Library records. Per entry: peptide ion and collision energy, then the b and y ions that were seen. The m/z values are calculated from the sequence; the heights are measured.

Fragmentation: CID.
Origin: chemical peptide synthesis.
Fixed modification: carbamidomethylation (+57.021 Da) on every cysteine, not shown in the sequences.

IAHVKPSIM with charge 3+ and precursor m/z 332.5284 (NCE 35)
```text
mass=150.058, h=26, id=y1
mass=275.179, h=2, id=b5(2+)
mass=322.187, h=4, id=b3
mass=323.705, h=2, id=b6(2+)
mass=367.221, h=1, id=b7(2+)
mass=406.228, h=1, id=y7(2+)
mass=421.256, h=6, id=b4
mass=423.763, h=100, id=b8(2+)
mass=441.747, h=16, id=y8(2+)
mass=447.227, h=1, id=y4
```

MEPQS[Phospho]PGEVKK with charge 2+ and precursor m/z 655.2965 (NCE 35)
```text
mass=261.090, h=3, id=b2
mass=374.276, h=3, id=y3
mass=476.729, h=59, id=y8(2+)
mass=525.255, h=100, id=y9(2+)
mass=657.393, h=1, id=y6
mass=824.391, h=4, id=y7
mass=952.450, h=2, id=y8
mass=1049.503, h=10, id=y9
mass=1163.480, h=1, id=b10
```

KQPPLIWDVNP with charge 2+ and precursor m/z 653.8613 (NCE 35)
```text
mass=230.114, h=16, id=y2
mass=257.161, h=9, id=b2
mass=282.679, h=2, id=b5(2+)
mass=329.182, h=11, id=y3
mass=339.221, h=4, id=b6(2+)
mass=354.214, h=5, id=b3
mass=432.261, h=4, id=b7(2+)
mass=444.209, h=7, id=y4
mass=451.266, h=5, id=b4
mass=489.774, h=13, id=b8(2+)
mass=539.308, h=37, id=b9(2+)
mass=564.350, h=20, id=b5
mass=596.330, h=100, id=b10(2+)
mass=630.288, h=43, id=y5
mass=677.434, h=29, id=b6
mass=743.372, h=10, id=y6
mass=856.456, h=5, id=y7
mass=863.514, h=28, id=b7
mass=953.509, h=5, id=y8
mass=978.541, h=15, id=b8
mass=1050.562, h=43, id=y9
mass=1077.609, h=62, id=b9
mass=1178.620, h=4, id=y10
mass=1191.652, h=51, id=b10
```

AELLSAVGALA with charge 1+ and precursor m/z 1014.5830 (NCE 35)
```text
mass=585.324, h=3, id=b6
mass=588.335, h=1, id=y7
mass=684.393, h=11, id=b7
mass=741.414, h=6, id=b8
mass=812.451, h=61, id=b9
mass=814.503, h=1, id=y9
mass=925.535, h=100, id=b10
```

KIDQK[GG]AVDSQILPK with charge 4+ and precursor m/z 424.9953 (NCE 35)
```text
mass=147.113, h=3, id=y1
mass=179.128, h=4, id=y3(2+)
mass=235.670, h=13, id=y4(2+)
mass=242.186, h=5, id=b2
mass=243.140, h=5, id=b4(2+)
mass=244.166, h=34, id=y2
mass=299.700, h=7, id=y5(2+)
mass=338.186, h=4, id=b8(3+)
mass=343.216, h=9, id=y6(2+)
mass=357.250, h=100, id=y3
mass=364.208, h=21, id=b5(2+)
mass=367.196, h=8, id=b9(3+)
mass=399.727, h=18, id=b6(2+)
mass=400.729, h=32, id=y7(2+)
mass=404.903, h=4, id=y10(3+)
mass=409.882, h=52, id=b10(3+)
mass=447.577, h=21, id=b11(3+)
mass=449.261, h=27, id=b7(2+)
mass=450.263, h=14, id=y8(2+)
mass=470.334, h=92, id=y4
mass=485.272, h=29, id=b4
mass=506.775, h=32, id=b8(2+)
mass=517.623, h=3, id=b13(3+)
mass=523.626, h=8, id=y13(3+)
mass=550.291, h=32, id=b9(2+)
mass=598.392, h=6, id=y5
mass=606.851, h=9, id=y10(2+)
mass=614.320, h=92, id=b10(2+)
mass=670.880, h=28, id=y11(2+)
mass=685.424, h=2, id=y6
mass=727.410, h=3, id=b5
mass=728.394, h=2, id=y12(2+)
mass=800.451, h=1, id=y7
```

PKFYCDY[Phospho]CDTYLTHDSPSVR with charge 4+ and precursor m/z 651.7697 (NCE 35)
```text
mass=226.155, h=8, id=b2
mass=229.640, h=1, id=y4(2+)
mass=266.468, h=1, id=y7(3+)
mass=268.647, h=3, id=b4(2+)
mass=273.156, h=1, id=y5(2+)
mass=300.151, h=1, id=y8(3+)
mass=330.669, h=1, id=y6(2+)
mass=337.845, h=2, id=y9(3+)
mass=348.662, h=2, id=b5(2+)
mass=361.219, h=1, id=y3
mass=373.223, h=5, id=b3
mass=392.200, h=5, id=y10(3+)
mass=399.199, h=19, id=y7(2+)
mass=406.176, h=14, id=b6(2+)
mass=449.723, h=14, id=y8(2+)
mass=458.272, h=21, id=y4
mass=464.225, h=3, id=y12(3+)
mass=506.265, h=25, id=y9(2+)
mass=517.568, h=15, id=y13(3+)
mass=527.691, h=19, id=b7(2+)
mass=536.287, h=25, id=b4
mass=545.304, h=27, id=y5
mass=587.796, h=28, id=y10(2+)
mass=598.578, h=9, id=y14(3+)
mass=607.706, h=31, id=b8(2+)
mass=636.921, h=36, id=y15(3+)
mass=638.320, h=74, id=y11(2+)
mass=660.331, h=19, id=y6
mass=665.219, h=25, id=b9(2+)
mass=687.258, h=23, id=b15(3+)
mass=690.264, h=50, id=y16(3+)
mass=696.317, h=100, id=b5
mass=715.743, h=18, id=b10(2+)
mass=744.619, h=9, id=y17(3+)
mass=748.620, h=3, id=b17(3+)
mass=775.849, h=72, id=y13(2+)
mass=793.641, h=20, id=y18(3+)
mass=797.390, h=27, id=y7
mass=811.344, h=14, id=b6
mass=836.340, h=13, id=y19(3+)
mass=853.817, h=7, id=b12(2+)
mass=897.364, h=26, id=y14(2+)
mass=898.438, h=22, id=y8
mass=904.341, h=8, id=b13(2+)
mass=954.877, h=15, id=y15(2+)
mass=972.870, h=3, id=b14(2+)
mass=1011.522, h=3, id=y9
mass=1030.384, h=2, id=b15(2+)
mass=1054.374, h=12, id=b7
mass=1073.900, h=2, id=b16(2+)
mass=1174.585, h=2, id=y10
mass=1214.405, h=2, id=b8
mass=1215.476, h=1, id=b19(2+)
mass=1329.432, h=2, id=b9
mass=1430.479, h=1, id=b10
```

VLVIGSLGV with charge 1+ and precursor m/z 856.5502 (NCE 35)
```text
mass=312.228, h=3, id=b3
mass=425.312, h=7, id=b4
mass=432.245, h=7, id=y5
mass=482.334, h=8, id=b5
mass=545.329, h=37, id=y6
mass=569.366, h=33, id=b6
mass=644.398, h=11, id=y7
mass=682.450, h=100, id=b7
mass=739.471, h=63, id=b8
mass=757.482, h=4, id=y8
```

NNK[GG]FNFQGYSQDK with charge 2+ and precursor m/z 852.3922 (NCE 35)
```text
mass=262.140, h=5, id=y2
mass=349.161, h=3, id=y6(2+)
mass=390.198, h=13, id=y3
mass=413.190, h=4, id=y7(2+)
mass=471.231, h=24, id=b3
mass=477.230, h=47, id=y4
mass=504.238, h=9, id=b7(2+)
mass=543.746, h=2, id=y9(2+)
mass=614.281, h=5, id=b9(2+)
mass=617.280, h=7, id=y10(2+)
mass=618.299, h=25, id=b4
mass=640.294, h=25, id=y5
mass=657.797, h=4, id=b10(2+)
mass=697.315, h=91, id=y6
mass=721.826, h=11, id=b11(2+)
mass=732.342, h=15, id=b5
mass=738.349, h=67, id=y11(2+)
mass=779.339, h=25, id=b12(2+)
mass=795.371, h=100, id=y12(2+)
mass=825.374, h=62, id=y7
mass=879.411, h=21, id=b6
mass=972.442, h=45, id=y8
mass=1007.469, h=22, id=b7
mass=1064.491, h=12, id=b8
mass=1086.485, h=90, id=y9
mass=1227.554, h=26, id=b9
mass=1233.553, h=68, id=y10
mass=1314.586, h=3, id=b10
mass=1442.645, h=8, id=b11
mass=1475.691, h=5, id=y11
mass=1557.672, h=3, id=b12
```

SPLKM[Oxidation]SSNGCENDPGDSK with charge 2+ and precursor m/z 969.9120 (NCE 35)
```text
mass=406.193, h=1, id=y4
mass=426.271, h=2, id=b4
mass=503.246, h=97, id=y5
mass=573.307, h=1, id=b5
mass=618.273, h=2, id=y6
mass=660.339, h=2, id=b6
mass=683.762, h=1, id=y13(2+)
mass=718.793, h=3, id=b13(2+)
mass=732.316, h=4, id=y7
mass=821.328, h=11, id=y15(2+)
mass=853.343, h=24, id=b16(2+)
mass=861.413, h=6, id=b8
mass=877.870, h=6, id=y16(2+)
mass=896.859, h=2, id=b17(2+)
mass=918.435, h=3, id=b9
mass=926.396, h=1, id=y17(2+)
mass=1021.389, h=2, id=y9
mass=1078.466, h=9, id=b10
mass=1192.453, h=4, id=y11
mass=1207.508, h=4, id=b11
mass=1279.486, h=4, id=y12
mass=1321.551, h=4, id=b12
mass=1366.518, h=5, id=y13
mass=1436.578, h=100, id=b13
mass=1513.553, h=5, id=y14
mass=1641.648, h=4, id=y15
mass=1705.679, h=17, id=b16
```

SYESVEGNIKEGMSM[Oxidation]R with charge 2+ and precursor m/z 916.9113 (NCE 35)
```text
mass=322.154, h=1, id=y2
mass=380.145, h=6, id=b3
mass=409.186, h=6, id=y3
mass=467.177, h=5, id=b4
mass=484.239, h=2, id=y8(2+)
mass=540.227, h=6, id=y4
mass=541.260, h=5, id=y9(2+)
mass=554.269, h=4, id=b10(2+)
mass=566.246, h=6, id=b5
mass=569.771, h=4, id=y10(2+)
mass=597.248, h=32, id=y5
mass=618.791, h=2, id=b11(2+)
mass=634.292, h=6, id=y11(2+)
mass=683.826, h=7, id=y12(2+)
mass=695.288, h=35, id=b6
mass=712.822, h=3, id=b13(2+)
mass=726.291, h=52, id=y6
mass=727.342, h=33, id=y13(2+)
mass=756.338, h=1, id=b14(2+)
mass=791.864, h=21, id=y14(2+)
mass=829.855, h=6, id=b15(2+)
mass=854.386, h=60, id=y7
mass=873.395, h=24, id=y15(2+)
mass=967.470, h=29, id=y8
mass=979.437, h=29, id=b9
mass=1081.513, h=11, id=y9
mass=1107.532, h=4, id=b10
mass=1138.534, h=100, id=y10
mass=1236.574, h=47, id=b11
mass=1267.577, h=69, id=y11
mass=1293.596, h=7, id=b12
mass=1366.645, h=12, id=y12
mass=1424.636, h=15, id=b13
mass=1453.677, h=12, id=y13
mass=1511.668, h=3, id=b14
mass=1582.720, h=4, id=y14
mass=1658.704, h=3, id=b15
```

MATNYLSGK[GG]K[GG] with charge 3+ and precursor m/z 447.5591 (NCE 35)
```text
mass=203.085, h=6, id=b2
mass=252.150, h=2, id=y2(2+)
mass=261.156, h=14, id=y1
mass=280.661, h=8, id=y3(2+)
mass=304.133, h=1, id=b3
mass=324.177, h=39, id=y4(2+)
mass=380.719, h=8, id=y5(2+)
mass=418.175, h=5, id=b4
mass=462.251, h=2, id=y6(2+)
mass=503.294, h=10, id=y2
mass=519.272, h=3, id=y7(2+)
mass=540.761, h=7, id=b9(2+)
mass=560.315, h=37, id=y3
mass=569.796, h=22, id=y8(2+)
mass=581.239, h=80, id=b5
mass=605.315, h=36, id=y9(2+)
mass=647.347, h=100, id=y4
mass=694.323, h=10, id=b6
mass=760.431, h=3, id=y5
mass=781.355, h=2, id=b7
```

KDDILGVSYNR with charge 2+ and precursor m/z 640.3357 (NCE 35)
```text
mass=244.129, h=15, id=b2
mass=289.162, h=2, id=y2
mass=293.166, h=4, id=b5(2+)
mass=319.666, h=5, id=y5(2+)
mass=321.676, h=7, id=b6(2+)
mass=348.177, h=8, id=y6(2+)
mass=359.156, h=28, id=b3
mass=371.211, h=12, id=b7(2+)
mass=404.719, h=19, id=y7(2+)
mass=414.727, h=8, id=b8(2+)
mass=452.225, h=54, id=y3
mass=461.261, h=48, id=y8(2+)
mass=472.240, h=9, id=b4
mass=496.258, h=17, id=b9(2+)
mass=518.775, h=100, id=y9(2+)
mass=539.257, h=34, id=y4
mass=553.280, h=19, id=b10(2+)
mass=576.288, h=88, id=y10(2+)
mass=585.324, h=26, id=b5
mass=695.347, h=27, id=y6
mass=741.414, h=5, id=b7
mass=808.431, h=95, id=y7
mass=828.446, h=13, id=b8
mass=921.515, h=65, id=y8
mass=991.509, h=2, id=b9
mass=1036.542, h=38, id=y9
mass=1105.552, h=30, id=b10
mass=1151.569, h=23, id=y10
```

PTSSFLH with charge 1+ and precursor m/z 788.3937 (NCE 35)
```text
mass=269.161, h=13, id=y2
mass=286.140, h=7, id=b3
mass=373.172, h=3, id=b4
mass=416.229, h=8, id=y3
mass=503.261, h=10, id=y4
mass=520.240, h=28, id=b5
mass=590.293, h=14, id=y5
mass=633.324, h=100, id=b6
mass=691.341, h=7, id=y6
```

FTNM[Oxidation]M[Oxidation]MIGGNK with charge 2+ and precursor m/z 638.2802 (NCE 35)
```text
mass=249.123, h=8, id=b2
mass=261.156, h=3, id=y2
mass=318.177, h=8, id=y3
mass=363.166, h=5, id=b3
mass=375.199, h=41, id=y4
mass=457.201, h=5, id=y8(2+)
mass=488.283, h=31, id=y5
mass=510.202, h=15, id=b4
mass=514.222, h=100, id=y9(2+)
mass=766.359, h=31, id=y7
mass=788.278, h=15, id=b6
mass=901.362, h=18, id=b7
mass=913.394, h=18, id=y8
mass=958.383, h=5, id=b8
mass=1015.405, h=5, id=b9
mass=1027.437, h=38, id=y9
mass=1128.485, h=5, id=y10
mass=1129.448, h=10, id=b10
```